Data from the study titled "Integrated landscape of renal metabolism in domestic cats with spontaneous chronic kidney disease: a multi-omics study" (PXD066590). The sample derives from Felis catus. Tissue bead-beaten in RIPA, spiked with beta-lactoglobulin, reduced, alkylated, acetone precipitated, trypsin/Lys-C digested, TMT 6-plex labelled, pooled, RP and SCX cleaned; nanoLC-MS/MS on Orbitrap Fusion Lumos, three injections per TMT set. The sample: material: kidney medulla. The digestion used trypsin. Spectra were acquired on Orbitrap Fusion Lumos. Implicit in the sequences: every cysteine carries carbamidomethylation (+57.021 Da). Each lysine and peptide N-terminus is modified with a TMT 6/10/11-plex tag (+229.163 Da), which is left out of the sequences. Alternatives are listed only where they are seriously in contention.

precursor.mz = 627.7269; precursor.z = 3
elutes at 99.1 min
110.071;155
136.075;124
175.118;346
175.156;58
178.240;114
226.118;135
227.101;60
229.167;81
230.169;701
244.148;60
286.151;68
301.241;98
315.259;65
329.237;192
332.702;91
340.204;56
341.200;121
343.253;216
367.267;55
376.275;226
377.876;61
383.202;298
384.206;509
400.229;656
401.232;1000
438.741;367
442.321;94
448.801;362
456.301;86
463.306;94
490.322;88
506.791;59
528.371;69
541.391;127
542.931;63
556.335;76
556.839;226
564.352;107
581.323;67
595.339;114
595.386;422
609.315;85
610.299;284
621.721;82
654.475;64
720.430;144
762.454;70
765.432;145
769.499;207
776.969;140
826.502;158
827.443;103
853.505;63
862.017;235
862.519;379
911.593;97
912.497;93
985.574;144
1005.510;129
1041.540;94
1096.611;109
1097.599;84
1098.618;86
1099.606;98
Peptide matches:
  VLVLDTDYKK: 99%
Modifications: only the fixed ones
Error: -0.1 ppm
Share of listed intensity explained: 27%
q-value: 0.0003
From protein: Beta-lactoglobulin (LGB, P02754)
Observed mass: 1880.159 Da
Residues the ladder does not order: T6-D7
Annotated peaks:
110.071;155 n/a
136.075;124 imm Y
175.118;346 n/a
175.156;58 n/a
178.240;114 n/a
226.118;135 n/a
227.101;60 n/a
229.167;81 n/a
230.169;701 whole tag
244.148;60 n/a
286.151;68 n/a
301.241;98 a(1)
315.259;65 n/a
329.237;192 b(1)
332.702;91 n/a
340.204;56 n/a
341.200;121 n/a
343.253;216 n/a
367.267;55 y(2) 2+
376.275;226 y(1)
377.876;61 n/a
383.202;298 n/a
384.206;509 n/a
400.229;656 n/a
401.232;1000 n/a
438.741;367 n/a
442.321;94 b(2)
448.801;362 y(3) 2+
456.301;86 n/a
463.306;94 n/a
490.322;88 n/a
506.791;59 n/a
528.371;69 n/a
541.391;127 b(3)
542.931;63 n/a
556.335;76 n/a
556.839;226 y(5) 2+
564.352;107 n/a
581.323;67 n/a
595.339;114 n/a
595.386;422 n/a
609.315;85 n/a
610.299;284 n/a
621.721;82 parent-H2O 3+
654.475;64 b(4)
720.430;144 y(8) 2+
762.454;70 n/a
765.432;145 n/a
769.499;207 b(5)
776.969;140 y(9) 2+
826.502;158 n/a
827.443;103 n/a
853.505;63 n/a
862.017;235 n/a
862.519;379 n/a
911.593;97 n/a
912.497;93 n/a
985.574;144 b(7)
1005.510;129 n/a
1041.540;94 n/a
1096.611;109 n/a
1097.599;84 n/a
1098.618;86 n/a
1099.606;98 n/a